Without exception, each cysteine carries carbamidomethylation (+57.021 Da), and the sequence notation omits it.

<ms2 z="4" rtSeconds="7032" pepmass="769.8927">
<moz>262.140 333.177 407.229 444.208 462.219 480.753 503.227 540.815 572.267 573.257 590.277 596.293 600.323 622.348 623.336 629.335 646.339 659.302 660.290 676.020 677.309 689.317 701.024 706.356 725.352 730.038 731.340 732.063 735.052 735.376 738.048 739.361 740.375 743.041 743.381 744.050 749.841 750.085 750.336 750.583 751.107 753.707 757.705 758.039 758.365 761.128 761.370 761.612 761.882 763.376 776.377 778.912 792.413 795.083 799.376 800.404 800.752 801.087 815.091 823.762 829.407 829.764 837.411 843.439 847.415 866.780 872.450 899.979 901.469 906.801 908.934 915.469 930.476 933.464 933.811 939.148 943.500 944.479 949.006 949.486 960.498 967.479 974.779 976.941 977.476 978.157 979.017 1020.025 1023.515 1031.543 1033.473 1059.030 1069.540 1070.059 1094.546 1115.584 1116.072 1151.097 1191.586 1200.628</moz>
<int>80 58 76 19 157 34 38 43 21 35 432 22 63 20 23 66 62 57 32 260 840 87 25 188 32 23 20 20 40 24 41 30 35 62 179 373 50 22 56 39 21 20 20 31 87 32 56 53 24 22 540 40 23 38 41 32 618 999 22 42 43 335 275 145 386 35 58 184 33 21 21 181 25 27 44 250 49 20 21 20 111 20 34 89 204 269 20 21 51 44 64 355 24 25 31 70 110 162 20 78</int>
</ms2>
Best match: NLIRDNRVVYGGGAAEISCALAVSQEADK, probability 99%
Calculated mass: 3075.5407 Da
Mass error: +0.3 ppm
Matched intensity: 72%
Protein: T-complex protein 1 subunit epsilon (Cct5, P80316)
Species: Mus musculus
Identified fragments: 262.140 = y2; 333.177 = y3; 444.208 = y4-18; 462.219 = y4; 480.753 = y9^2; 540.815 = b9^2; 572.267 = y5-18; 573.257 = y5-17; 590.277 = y5; 596.293 = y11^2; 600.323 = b17^3; 622.348 = b10^2; 629.335 = b18^3; 659.302 = y6-18; 660.290 = y6-17; 677.309 = y6; 706.356 = b20^3; 744.050 = b21^3; 758.365 = y7-18; 776.377 = y7; 778.912 = b15^2; 800.752 = b23^3; 801.087 = b23^3 iso1; 829.407 = y8-18; 829.764 = b24^3; 843.439 = b16^2; 847.415 = y8; 872.450 = b25^3; 899.979 = b17^2; 915.469 = b26^3; 939.148 = b27^3; 943.500 = b18^2; 960.498 = y9; 977.476 = b28^3; 1023.515 = b19^2; 1031.543 = y10; 1059.030 = b20^2; 1115.584 = b21^2; 1151.097 = b22^2; 1200.628 = b23^2

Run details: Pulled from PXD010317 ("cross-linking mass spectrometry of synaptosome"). The sample originates from Mus musculus. Conditions of this sample: run type: fraction series; strain: C57BL/6; material: hippocampus; extract: synaptosome fraction; treatment: DSSO cross-linking; fraction: SCX fraction 18. The proteins were cleaved with trypsin. Setup: LTQ Orbitrap Elite, CID.